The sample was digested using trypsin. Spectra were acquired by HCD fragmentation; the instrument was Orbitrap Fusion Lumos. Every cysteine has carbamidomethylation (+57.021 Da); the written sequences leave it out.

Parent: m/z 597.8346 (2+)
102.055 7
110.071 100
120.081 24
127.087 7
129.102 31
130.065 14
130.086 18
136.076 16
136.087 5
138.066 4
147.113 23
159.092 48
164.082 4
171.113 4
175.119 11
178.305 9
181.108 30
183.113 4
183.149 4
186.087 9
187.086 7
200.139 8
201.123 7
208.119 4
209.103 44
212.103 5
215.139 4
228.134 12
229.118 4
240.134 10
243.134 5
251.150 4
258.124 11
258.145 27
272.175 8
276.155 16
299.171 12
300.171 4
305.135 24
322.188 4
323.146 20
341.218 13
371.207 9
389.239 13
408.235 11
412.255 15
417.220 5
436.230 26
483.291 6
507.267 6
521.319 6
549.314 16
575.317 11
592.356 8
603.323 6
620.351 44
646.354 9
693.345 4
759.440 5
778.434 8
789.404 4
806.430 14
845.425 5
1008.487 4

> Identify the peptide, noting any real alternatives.
1. HANILAWLEK - near certain

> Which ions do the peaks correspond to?
102.055 imm E; 110.071 imm H; 129.102 y1-H2O; 130.086 y1-NH3; 147.113 y1; 159.092 imm W; 181.108 a2; 186.087 int(AN); 200.139 int(NI-CO); 209.103 b2; 215.139 int(LE-CO); 228.134 int(NI); 243.134 int(LE); 258.124 int(AW); 258.145 y2-H2O; 272.175 int(WL-CO); 276.155 y2; 299.171 int(ANI); 300.171 int(WL); 305.135 b3-H2O; 323.146 b3; 341.218 int(NIL); 371.207 int(LAW); 389.239 y3; 408.235 a4; 412.255 int(ANIL); 436.230 b4; 521.319 a5; 549.314 b5; 575.317 y4; 592.356 a6; 603.323 b6-NH3; 620.351 b6; 646.354 y5; 759.440 y6; 778.434 a7; 789.404 b7-NH3; 806.430 b7

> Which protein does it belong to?
Uncharacterized protein (O3P69_015246, A0AAW0T4L7), residues 216 to 225.

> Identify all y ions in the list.
y1, y2, y3, y4, y5 and y6.

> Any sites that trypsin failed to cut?
None.

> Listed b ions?
b2, b3, b4, b5, b6 and b7.